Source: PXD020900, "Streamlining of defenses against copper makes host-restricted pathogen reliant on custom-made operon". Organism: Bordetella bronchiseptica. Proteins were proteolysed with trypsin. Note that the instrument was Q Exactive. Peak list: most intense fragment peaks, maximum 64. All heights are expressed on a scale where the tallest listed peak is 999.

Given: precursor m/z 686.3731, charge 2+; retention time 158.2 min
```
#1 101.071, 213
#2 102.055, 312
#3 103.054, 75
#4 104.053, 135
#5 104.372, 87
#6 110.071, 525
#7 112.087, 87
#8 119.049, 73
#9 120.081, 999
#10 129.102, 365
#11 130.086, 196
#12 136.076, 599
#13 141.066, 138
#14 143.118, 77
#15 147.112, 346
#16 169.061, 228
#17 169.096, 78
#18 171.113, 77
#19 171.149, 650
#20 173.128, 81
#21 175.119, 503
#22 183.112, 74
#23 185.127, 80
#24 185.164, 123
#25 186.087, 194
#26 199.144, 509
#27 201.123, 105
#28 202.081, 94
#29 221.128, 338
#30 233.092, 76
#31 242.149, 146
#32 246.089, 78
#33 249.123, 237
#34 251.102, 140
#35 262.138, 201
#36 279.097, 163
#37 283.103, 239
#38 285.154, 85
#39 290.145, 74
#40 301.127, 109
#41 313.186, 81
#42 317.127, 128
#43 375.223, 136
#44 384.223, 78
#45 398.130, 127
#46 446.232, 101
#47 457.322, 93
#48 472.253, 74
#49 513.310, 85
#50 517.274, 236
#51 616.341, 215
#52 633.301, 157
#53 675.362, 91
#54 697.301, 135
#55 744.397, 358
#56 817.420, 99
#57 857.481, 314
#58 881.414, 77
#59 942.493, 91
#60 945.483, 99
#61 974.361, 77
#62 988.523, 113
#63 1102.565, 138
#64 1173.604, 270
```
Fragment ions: 175.119 -> y1 +R, 290.145 -> y2 +D, 446.232 -> y4 +GV, 517.274 -> y5 +A, 616.341 -> y6 +V, 744.397 -> y7 +Q, 857.481 -> y8 +L, 988.523 -> y9 +M, 1102.565 -> y10 +N, 1173.604 -> y11 +A, 199.144 -> b2 +VV, 384.223 -> b4 +AN, 171.149 -> a2, 285.154 -> int VAN, 317.127 -> int ANM, 101.071 -> Q immonium, 104.053 -> M immonium, 112.087 -> R-NH3 immonium
Call: VVANMLQVAGVDR (99%)
Molecular formula: C58H102N18O18S
Cleavages seen: 10 of 12
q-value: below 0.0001
Taxon: Bordetella bronchiseptica
Measured neutral mass: 1370.732 Da
Order not shown by the fragments: G10-V11